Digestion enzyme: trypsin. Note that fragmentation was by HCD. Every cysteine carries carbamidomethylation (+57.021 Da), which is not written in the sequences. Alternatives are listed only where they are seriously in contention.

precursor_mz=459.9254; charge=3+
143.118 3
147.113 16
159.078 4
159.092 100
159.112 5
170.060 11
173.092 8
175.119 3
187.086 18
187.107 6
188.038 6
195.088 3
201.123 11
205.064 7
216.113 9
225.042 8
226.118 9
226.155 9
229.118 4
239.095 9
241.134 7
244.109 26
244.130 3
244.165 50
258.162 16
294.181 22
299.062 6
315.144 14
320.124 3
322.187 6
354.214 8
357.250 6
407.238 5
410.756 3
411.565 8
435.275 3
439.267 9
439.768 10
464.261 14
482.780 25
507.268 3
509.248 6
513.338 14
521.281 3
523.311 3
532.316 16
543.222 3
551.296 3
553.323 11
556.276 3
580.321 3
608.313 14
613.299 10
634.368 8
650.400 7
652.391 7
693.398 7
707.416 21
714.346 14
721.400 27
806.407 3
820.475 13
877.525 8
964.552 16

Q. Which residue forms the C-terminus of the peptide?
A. Lysine, symbol K.

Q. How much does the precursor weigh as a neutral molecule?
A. It is 1376.754 Da, since (m/z − 1.00728) × 3 gives that value.

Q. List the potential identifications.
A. AGWVSGLGHGVLPK, 0.99

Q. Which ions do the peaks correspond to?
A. y1 147.113, W immonium 159.092, internal VS-CO 159.112, internal VS 187.107, internal GH 195.088, internal GW-CO 216.113, internal VSG-H2O 226.118, y2-H2O 226.155, internal GW 244.109, internal VSG 244.130, y2 244.165, b3 315.144, y7++ 354.214, y3 357.250, internal HGVL 407.238, y8++ 410.756, y9++ 439.267, y9++ M+1 439.768, y10++ 482.780, y5 513.338, y11-H2O++ 523.311, y11++ 532.316, y6 650.400, y7 707.416, y9 877.525, y10 964.552

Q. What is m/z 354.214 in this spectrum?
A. m/z 354.214 is y7++: the last 7 residues (GHGVLPK), charge 2+.

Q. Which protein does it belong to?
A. Uroporphyrinogen decarboxylase (B9G79_02225, A0A1Z3N4R5, Bdellovibrio bacteriovorus), residues 308 to 321.

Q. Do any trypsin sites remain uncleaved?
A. Zero missed sites.